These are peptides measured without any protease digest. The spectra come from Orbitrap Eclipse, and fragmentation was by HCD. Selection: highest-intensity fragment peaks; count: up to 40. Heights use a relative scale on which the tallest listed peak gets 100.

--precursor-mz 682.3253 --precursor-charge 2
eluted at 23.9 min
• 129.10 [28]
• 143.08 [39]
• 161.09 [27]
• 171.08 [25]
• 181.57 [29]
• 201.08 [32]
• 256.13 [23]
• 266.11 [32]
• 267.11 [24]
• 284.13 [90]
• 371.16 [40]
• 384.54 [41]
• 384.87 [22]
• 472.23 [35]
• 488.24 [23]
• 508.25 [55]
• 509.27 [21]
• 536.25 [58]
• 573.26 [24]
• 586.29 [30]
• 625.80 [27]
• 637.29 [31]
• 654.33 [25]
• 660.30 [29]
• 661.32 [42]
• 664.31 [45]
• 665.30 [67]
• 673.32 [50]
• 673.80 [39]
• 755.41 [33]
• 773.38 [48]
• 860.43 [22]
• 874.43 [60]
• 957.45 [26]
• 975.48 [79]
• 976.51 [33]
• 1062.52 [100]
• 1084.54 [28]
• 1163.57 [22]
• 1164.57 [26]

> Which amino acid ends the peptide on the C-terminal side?
S, serine.

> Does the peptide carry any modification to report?
Yes, list acetylation on the N-terminus.

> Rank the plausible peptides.
(+42.01)-ASTSTTIRSHSSS
Match probability: 0.99

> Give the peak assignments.
1062.52 y(10); 284.13 b(3)-H2O; 975.48 y(9); 874.43 y(8); 673.32 prec-H2O(2+); 773.38 y(7); 371.16 b(4)-H2O; 673.80 prec-NH3(2+); 201.08 b(2); 586.29 b(11)(2+); 660.30 y(6); 1084.54 b(10); 625.80 y(12)(2+); 1164.57 y(11) iso1; 957.45 y(9)-H2O; 573.26 b(6)-H2O; 488.24 y(9)(2+); 1163.57 y(11); 860.43 b(8)

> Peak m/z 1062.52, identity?
The ion y(10) gives the peak at m/z 1062.52; it corresponds to the last 10 residues (STTIRSHSSS), charge 1+.